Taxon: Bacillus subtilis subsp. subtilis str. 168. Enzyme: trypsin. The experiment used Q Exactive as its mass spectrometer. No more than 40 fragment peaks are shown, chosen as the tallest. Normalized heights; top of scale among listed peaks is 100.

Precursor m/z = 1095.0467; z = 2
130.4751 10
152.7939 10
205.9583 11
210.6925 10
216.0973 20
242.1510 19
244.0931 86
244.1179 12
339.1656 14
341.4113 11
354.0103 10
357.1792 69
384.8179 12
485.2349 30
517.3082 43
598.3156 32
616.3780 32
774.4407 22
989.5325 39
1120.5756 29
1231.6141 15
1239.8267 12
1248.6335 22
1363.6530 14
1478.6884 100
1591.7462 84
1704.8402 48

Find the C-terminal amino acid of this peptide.
It is arginine (R).

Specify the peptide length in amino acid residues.
Number of residues: 19.

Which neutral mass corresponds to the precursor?
By the relation M = (m/z − 1.00728) × 2, M is 2188.079 Da.

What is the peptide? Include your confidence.
- NELQLLDDQMSQSAVTLQR, probability 0.99

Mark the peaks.
a2 216.0973, LQ internal 242.1510, b2 244.0931, b3-H2O 339.1656, b3 357.1792, b4 485.2349, y4 517.3082, b5 598.3156, y5 616.3780, y7 774.4407, y9 989.5325, y10 1120.5756, y11-NH3 1231.6141, y11 1248.6335, y12 1363.6530, y13 1478.6884, y14 1591.7462, y15 1704.8402

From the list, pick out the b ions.
b2, b3, b4 and b5.

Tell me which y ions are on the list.
y4, y5, y7, y9, y10, y11, y12, y13, y14 and y15.